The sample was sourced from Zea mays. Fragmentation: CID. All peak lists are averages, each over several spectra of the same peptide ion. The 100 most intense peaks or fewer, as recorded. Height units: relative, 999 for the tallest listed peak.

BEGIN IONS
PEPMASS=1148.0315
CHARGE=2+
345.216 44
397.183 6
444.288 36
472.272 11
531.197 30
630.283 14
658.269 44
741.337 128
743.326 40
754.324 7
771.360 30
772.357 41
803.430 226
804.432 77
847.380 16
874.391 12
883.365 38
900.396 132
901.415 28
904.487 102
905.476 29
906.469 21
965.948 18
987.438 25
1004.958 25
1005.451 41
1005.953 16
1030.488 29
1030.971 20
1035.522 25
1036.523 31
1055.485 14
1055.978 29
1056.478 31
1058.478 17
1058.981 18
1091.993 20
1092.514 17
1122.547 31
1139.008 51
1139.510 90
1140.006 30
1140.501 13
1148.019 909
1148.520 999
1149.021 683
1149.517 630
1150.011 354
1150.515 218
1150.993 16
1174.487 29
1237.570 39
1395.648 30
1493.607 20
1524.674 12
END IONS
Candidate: NATQGGELESADSMTPFDVAVR
Reliability: 0.99
Modified residues: none | Backbone bonds with an ion: 13 of 21 | Order not fixed by the main ion series: N1-A2, Q4-E7, P16-D18, A20-R22
Peak labels:
345.216 y3
444.288 y4
803.430 y7
904.487 y8
1035.522 y9
1122.547 y10
1237.570 y11
1395.648 y13
1524.674 y14
1004.958 y19(2+)
1055.485 y20(2+)
658.269 b7
771.360 b8
900.396 b9
987.438 b10
1058.478 b11
397.183 b4-H2O
754.324 b8-NH3
883.365 b9-NH3
630.283 a7
1139.008 parent-H2O(2+)
1139.510 parent-NH3(2+)
1148.019 parent(2+)
804.432 y7+i
905.476 y8+i
906.469 y8+2i
1005.451 y19(2+)+i
1005.953 y19(2+)+2i
1036.523 y9+i
1055.978 y20(2+)+i
1056.478 y20(2+)+2i
1140.006 parent-NH3(2+)+i
1140.501 parent-NH3(2+)+2i
1148.520 parent(2+)+i
1149.021 parent(2+)+2i
1149.517 parent(2+)+3i